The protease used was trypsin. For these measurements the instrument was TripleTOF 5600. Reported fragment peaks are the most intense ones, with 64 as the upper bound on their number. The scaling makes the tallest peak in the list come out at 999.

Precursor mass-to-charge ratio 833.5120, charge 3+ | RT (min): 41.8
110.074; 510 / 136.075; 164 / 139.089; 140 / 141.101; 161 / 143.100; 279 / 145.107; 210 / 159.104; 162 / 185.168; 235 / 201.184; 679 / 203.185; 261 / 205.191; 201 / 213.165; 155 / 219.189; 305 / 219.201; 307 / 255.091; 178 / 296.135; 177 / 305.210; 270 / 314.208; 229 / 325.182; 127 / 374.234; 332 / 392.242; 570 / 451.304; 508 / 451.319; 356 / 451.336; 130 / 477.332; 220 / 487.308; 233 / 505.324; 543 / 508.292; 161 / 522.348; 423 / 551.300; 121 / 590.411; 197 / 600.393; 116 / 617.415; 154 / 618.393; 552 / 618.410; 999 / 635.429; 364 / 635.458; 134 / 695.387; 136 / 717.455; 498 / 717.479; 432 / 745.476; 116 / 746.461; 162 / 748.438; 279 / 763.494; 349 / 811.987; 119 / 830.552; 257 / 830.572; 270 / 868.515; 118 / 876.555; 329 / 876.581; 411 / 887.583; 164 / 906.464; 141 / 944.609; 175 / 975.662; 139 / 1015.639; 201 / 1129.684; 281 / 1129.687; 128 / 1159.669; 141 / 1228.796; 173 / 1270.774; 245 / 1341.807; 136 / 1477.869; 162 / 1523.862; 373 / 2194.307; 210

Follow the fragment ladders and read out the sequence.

For the precursor at m/z 833.5120 in charge state 3+, the neutral mass is 2497.514 Da.

y series (read from the C-terminus; start 19.018, water plus a proton):
y1 451.319: +432.301 = K(+304.21)
y2 522.348: +71.029 = A
y3 635.429: +113.081 = L/I
y4 763.494: +128.065 = Q
y5 876.581: +113.087 = L/I
y6 975.662: +99.081 = V
y ion 1270.774: +295.112 = an unassigned stretch
Subtracting the last y ion from MH+: 1227.75 = an unassigned stretch

b-ion ladder, read starting at the N-terminus, from a single proton (1.007):
b1 392.242: +391.235 = S with the terminal +304.21
b2 505.324: +113.082 = L/I
b3 618.410: +113.086 = L/I
b4 717.479: +99.069 = V
b5 830.572: +113.093 = L/I
b6 887.583: +57.011 = G
b7 944.609: +57.026 = G
b8 1015.639: +71.030 = A
b ion 1129.687: +114.048 = perhaps N, or G + G

Joining the ladders at b 1129.687 and y 1270.774: 99.07 = V

Together the steps give [+304.2054]-SLLVLGGA(114.048 Da)V(295.112 Da)VLQLAK[+304.2054], with each open stretch written as its mass. L = Leu or Ile.

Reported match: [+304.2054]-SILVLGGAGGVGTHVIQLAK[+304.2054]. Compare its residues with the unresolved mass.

GG weighs 114.043, for the gap of 114.048.
GTH weighs 295.128, for the gap of 295.112.
Whole peptide: calculated 2497.521 Da, measured 2497.514.

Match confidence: 0.99
Annotated peaks:
  451.319 y1
  522.348 y2
  635.429 y3
  763.494 y4
  876.581 y5
  975.662 y6
  1270.774 y9
  392.242 b1
  505.324 b2
  618.410 b3
  717.479 b4
  830.572 b5
  887.583 b6
  944.609 b7
  1015.639 b8
  1129.687 b10
  1523.862 b14
  811.987 b15(2+)
  868.515 b16(2+)
  746.461 y4-NH3
  600.393 b3-H2O
  477.332 a2
  590.411 a3
  296.135 internal-GTH
  110.074 Imm-H
  305.210 intact tag